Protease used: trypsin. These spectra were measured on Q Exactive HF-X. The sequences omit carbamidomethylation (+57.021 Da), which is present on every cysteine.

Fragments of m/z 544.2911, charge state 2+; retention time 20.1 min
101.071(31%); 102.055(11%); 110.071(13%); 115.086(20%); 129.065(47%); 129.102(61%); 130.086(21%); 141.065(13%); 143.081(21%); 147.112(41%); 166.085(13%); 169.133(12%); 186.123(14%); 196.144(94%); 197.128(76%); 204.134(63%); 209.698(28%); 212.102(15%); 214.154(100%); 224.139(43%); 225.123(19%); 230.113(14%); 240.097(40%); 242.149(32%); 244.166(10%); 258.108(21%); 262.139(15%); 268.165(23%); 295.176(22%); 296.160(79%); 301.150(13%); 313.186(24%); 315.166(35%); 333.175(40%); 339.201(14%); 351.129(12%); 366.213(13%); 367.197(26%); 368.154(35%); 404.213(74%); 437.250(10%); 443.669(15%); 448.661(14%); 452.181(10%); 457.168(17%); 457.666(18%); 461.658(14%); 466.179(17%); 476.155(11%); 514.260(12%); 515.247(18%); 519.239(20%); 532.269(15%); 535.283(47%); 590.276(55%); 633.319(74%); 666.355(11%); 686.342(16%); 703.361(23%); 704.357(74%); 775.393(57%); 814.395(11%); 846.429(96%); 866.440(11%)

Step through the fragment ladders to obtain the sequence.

The precursor, m/z 544.2911 with charge state 2+, has neutral mass 1086.568 Da.

The y series goes from the C-terminus, and its starting value is water plus a proton (19.018):
y1 147.112: +128.094 = K
y2 204.134: +57.022 = G
y3 333.175: +129.041 = E
y4 404.213: +71.038 = A
y5 532.269: +128.056 = Q
y6 633.319: +101.050 = T
y7 704.357: +71.038 = A
y8 775.393: +71.036 = A
y9 846.429: +71.036 = A
Subtracting the last y ion from MH+: 241.15 = a gap that may be L/I + Q (this step gives no order)

b series, read from the N-terminus, starting from a proton (1.007):
b2 242.149: +241.142 = a gap that may be L/I + Q (this step gives no order)
b3 313.186: +71.037 = A

These singly charged ions give only part of the sequence: {241.142}AAATQAEGK.

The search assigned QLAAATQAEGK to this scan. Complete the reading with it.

241.142 Da is QL, whose residues add up to 241.143.
Peptide mass: 1086.567 Da (calculated).

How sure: secure, 99%
Ion assignments:
147.11,y1
204.13,y2
333.18,y3
404.21,y4
532.27,y5
633.32,y6
704.36,y7
775.39,y8
846.43,y9
242.15,b2
313.19,b3
129.10,y1-H2O
130.09,y1-NH3
186.12,y2-H2O
315.17,y3-H2O
514.26,y5-H2O
515.25,y5-NH3
686.34,y7-H2O
224.14,b2-H2O
225.12,b2-NH3
295.18,b3-H2O
296.16,b3-NH3
366.21,b4-H2O
367.20,b4-NH3
437.25,b5-H2O
666.36,b7-H2O
866.44,b9-H2O
101.07,a1
214.15,a2
535.28,precursor-H2O++
115.09,AA-CO internal
143.08,AA internal
212.10,TQ-H2O internal
230.11,TQ internal
240.10,AEG-H2O internal
258.11,AEG internal
301.15,ATQ internal
102.06,Imm-E